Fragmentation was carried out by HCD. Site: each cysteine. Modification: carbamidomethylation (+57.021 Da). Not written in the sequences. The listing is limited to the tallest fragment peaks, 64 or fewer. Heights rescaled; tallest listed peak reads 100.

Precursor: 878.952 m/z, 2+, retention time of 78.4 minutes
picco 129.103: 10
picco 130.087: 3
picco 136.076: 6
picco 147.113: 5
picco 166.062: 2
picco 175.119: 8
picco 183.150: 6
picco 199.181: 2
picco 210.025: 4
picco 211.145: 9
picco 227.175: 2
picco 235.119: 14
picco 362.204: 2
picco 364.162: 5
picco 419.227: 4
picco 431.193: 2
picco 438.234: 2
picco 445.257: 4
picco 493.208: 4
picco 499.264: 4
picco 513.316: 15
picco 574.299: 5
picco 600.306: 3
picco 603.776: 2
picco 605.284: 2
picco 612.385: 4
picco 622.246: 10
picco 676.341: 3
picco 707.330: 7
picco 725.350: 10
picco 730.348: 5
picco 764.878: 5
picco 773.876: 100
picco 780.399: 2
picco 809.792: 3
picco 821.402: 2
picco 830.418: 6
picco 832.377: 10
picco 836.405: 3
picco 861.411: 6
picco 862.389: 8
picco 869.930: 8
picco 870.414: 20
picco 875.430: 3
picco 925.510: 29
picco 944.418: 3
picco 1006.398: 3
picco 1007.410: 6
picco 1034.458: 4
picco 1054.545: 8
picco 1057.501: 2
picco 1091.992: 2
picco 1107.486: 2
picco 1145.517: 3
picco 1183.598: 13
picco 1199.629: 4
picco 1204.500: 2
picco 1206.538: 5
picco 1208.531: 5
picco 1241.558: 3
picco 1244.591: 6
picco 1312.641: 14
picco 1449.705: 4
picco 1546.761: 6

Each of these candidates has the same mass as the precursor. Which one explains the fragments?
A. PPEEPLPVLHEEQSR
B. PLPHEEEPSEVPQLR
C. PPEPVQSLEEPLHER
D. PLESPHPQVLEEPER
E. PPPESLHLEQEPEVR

Answer: B
Counting the matched b and y ions gives 3 for A, 18 for B, 3 for C, 5 for D and 2 for E.

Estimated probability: 99%
Peak labels: {"y13²⁺": 773.88, "y8": 925.51, "y4": 513.32, "internal PH": 235.12, "y11": 1312.64, "y10": 1183.60, "y12²⁺": 725.35, "b7": 832.38, "internal PHEEE": 622.25, "b2": 211.15, "y1": 175.12, "y9": 1054.55, "parent-H2O²⁺": 869.93, "y14²⁺": 830.42, "a2": 183.15, "b11": 1244.59, "y13": 1546.76, "y13-H2O²⁺": 764.88, "b5": 574.30, "internal PHE": 364.16, "y12": 1449.71, "y5": 612.39, "b4": 445.26, "internal PHEE": 493.21, "b10": 1145.52, "y14-H2O²⁺": 821.40}